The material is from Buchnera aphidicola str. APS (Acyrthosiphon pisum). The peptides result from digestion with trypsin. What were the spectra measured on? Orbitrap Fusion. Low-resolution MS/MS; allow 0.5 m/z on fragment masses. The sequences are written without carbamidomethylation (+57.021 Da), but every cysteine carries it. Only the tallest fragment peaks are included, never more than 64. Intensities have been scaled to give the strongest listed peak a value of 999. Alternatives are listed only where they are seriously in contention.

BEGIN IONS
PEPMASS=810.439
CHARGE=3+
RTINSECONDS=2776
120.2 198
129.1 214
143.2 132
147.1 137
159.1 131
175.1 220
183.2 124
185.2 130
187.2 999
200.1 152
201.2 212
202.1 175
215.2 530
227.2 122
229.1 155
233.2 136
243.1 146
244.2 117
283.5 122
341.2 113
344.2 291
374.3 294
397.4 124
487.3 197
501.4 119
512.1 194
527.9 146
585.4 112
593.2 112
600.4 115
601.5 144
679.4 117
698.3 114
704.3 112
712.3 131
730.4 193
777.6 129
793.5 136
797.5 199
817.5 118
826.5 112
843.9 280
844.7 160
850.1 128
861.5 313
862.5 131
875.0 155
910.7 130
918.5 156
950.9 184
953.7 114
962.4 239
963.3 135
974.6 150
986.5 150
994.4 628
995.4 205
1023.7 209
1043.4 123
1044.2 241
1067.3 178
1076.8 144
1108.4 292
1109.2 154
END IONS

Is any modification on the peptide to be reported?
Yes, this peptide carries oxidation on M16.

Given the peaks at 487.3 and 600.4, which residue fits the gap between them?
The gap amounts to 113.1; the matching residue is leucine or isoleucine (L/I) at residue mass 113.1.

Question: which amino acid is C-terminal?
Arginine, R.

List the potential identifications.
TLEVSNVDLNKELINM[+15.9949]IIAQR
Confidence in the match: 99%

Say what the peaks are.
| m/z | ion |
|---|---|
| 175.1 | y1 |
| 374.3 | y3 |
| 487.3 | y4 |
| 600.4 | y5 |
| 861.5 | y7 |
| 974.6 | y8 |
| 843.9 | y14^2 |
| 950.9 | y16^2 |
| 994.4 | y17^2 |
| 1108.4 | y19^2 |
| 215.2 | b2 |
| 344.2 | b3 |
| 187.2 | a2 |
| 730.4 | y6-NH3 or y12^2 |
| 862.5 | y7 13C |

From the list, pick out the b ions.
b2 and b3.